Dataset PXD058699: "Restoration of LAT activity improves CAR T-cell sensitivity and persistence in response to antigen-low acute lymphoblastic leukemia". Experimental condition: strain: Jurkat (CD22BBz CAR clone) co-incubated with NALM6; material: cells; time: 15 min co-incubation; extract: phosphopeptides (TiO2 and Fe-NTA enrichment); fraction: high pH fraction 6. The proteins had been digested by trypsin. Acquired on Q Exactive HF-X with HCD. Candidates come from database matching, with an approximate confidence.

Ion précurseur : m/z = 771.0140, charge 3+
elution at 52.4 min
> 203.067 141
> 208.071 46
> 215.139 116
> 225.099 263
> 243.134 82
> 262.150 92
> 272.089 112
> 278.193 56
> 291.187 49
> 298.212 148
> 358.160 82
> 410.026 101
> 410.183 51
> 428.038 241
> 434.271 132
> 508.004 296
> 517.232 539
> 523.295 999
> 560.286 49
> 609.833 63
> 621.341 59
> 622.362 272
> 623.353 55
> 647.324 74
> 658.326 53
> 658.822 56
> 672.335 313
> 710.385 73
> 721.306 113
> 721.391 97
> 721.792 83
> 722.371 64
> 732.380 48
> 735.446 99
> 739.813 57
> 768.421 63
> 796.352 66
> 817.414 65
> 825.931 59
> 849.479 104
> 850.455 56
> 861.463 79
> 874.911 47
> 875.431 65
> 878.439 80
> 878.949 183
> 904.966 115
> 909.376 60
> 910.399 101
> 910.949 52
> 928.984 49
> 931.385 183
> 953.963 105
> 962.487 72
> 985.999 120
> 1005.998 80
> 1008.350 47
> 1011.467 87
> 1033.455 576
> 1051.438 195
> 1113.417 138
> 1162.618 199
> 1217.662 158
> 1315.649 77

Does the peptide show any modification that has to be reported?
Yes, report a heavy SILAC label on R9, phosphorylation on T11 and a heavy SILAC label on R22.

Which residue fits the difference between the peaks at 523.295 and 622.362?
Gap 99.067: valine (V), residue mass 99.068.

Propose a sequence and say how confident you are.
DSSDSADGR(+6.02)AT(+79.97)PSENLVPSSAR(+6.02), probability 0.98

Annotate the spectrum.
523.295,y5
622.362,y6
1162.618,y11
1051.438,b11-H3PO4
203.067,b2
904.966,y18-H3PO4++
272.089,b3-H2O
953.963,y18++
849.479,y8
735.446,y7
262.150,y5++
1011.467,y19++
1005.998,y20-H3PO4++
861.463,y17-H3PO4++
962.487,y19-H3PO4++
796.352,b16-H3PO4++
817.414,y15++
768.421,y15-H3PO4++
825.931,y16-H3PO4++
739.813,b15-H3PO4++
291.187,GR(+6.02)A internal

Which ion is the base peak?
It is y5 at m/z 523.295: the last 5 residues (PSSAR), charge 1+.